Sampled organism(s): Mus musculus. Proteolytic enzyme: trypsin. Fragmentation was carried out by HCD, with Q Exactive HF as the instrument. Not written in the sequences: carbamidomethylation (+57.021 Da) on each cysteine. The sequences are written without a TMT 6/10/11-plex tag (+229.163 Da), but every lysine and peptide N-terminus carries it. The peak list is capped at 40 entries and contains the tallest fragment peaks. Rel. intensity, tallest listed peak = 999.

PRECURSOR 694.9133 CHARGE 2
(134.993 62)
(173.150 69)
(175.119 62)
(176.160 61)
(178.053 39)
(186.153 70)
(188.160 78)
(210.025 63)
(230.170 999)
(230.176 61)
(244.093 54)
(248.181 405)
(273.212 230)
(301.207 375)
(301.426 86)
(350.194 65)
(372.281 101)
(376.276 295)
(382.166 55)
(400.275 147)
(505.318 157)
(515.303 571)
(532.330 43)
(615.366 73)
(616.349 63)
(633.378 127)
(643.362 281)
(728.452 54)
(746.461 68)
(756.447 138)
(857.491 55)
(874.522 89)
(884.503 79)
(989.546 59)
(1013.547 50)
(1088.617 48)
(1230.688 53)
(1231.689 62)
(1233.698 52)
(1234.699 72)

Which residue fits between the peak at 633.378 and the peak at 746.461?
The gap is 113.083, which matches leucine or isoleucine (L/I), residue mass 113.084.

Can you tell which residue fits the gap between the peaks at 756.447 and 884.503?
Gap: 128.056 | Match: glutamine (Q) | Residue mass: 128.059

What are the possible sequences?
  AVDQLQEK (99%)

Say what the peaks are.
- intact tag, 230.170
- internal DQ, 244.093
- a_1, 273.212
- b_1, 301.207
- a_2, 372.281
- y_1, 376.276
- b_2, 400.275
- y_2, 505.318
- b_3, 515.303
- y_3-H2O, 615.366
- y_3-NH3, 616.349
- y_3, 633.378
- b_4, 643.362
- y_4-H2O, 728.452
- y_4, 746.461
- b_5, 756.447
- y_5-NH3, 857.491
- y_5, 874.522
- b_6, 884.503
- y_6, 989.546
- b_7, 1013.547
- y_7, 1088.617

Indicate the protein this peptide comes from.
Pleckstrin homology-like domain family B member 1 (Phldb1, Q6PDH0), residues 777 to 784.